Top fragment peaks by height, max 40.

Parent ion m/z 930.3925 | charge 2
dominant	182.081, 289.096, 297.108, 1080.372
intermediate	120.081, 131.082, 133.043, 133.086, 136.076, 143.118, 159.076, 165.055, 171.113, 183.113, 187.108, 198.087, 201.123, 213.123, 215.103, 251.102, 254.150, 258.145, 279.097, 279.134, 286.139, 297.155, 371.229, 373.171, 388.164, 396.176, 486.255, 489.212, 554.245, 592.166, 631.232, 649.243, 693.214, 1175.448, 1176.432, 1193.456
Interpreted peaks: 182.081 is y1 +Y | 297.108 is y2 +D | 396.176 is y3 +V | 554.245 is y5 +SA | 289.096 is b3 +GAC[+57.0215] | 388.164 is b4 +V | 489.212 is b5 +T | 649.243 is b6 +C[+57.0215] | 1080.372 is b10 | 1193.456 is b11 +I | 279.097 is y2-H2O | 631.232 is b6-H2O | 1175.448 is b11-H2O | 1176.432 is b11-NH3 | 131.082 is SA-CO internal | 143.118 is AV-CO internal | 159.076 is SA internal | 171.113 is AV internal | 183.113 is VT-H2O internal | 187.108 is VD-CO internal | 201.123 is VT internal | 215.103 is VD internal | 258.145 is SAV internal | 286.139 is AVD internal | 371.229 is ISAV internal | 373.171 is SAVD internal | 133.043 is imm(C(cam)) | 136.076 is imm(Y)
Shortlist:
* GAC[+57.0215]VTC[+57.0215]SDNDIISAVDY: very strong, 99%
Modifications: carbamidomethylation on C3 and carbamidomethylation on C6
Chemical formula: C75H118N20O31S2
Theoretical neutral mass: 1858.7713 Da
Error: -0.5 ppm
Peptide ends: one end was not made by the enzyme
Order not shown by the fragments: G1-C3, S7-D10, S13-A14

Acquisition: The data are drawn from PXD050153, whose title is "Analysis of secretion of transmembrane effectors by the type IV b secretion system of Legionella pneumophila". Taxonomy: Legionella pneumophila. The protease used was trypsin. Recorded with HCD fragmentation (instrument: Q Exactive).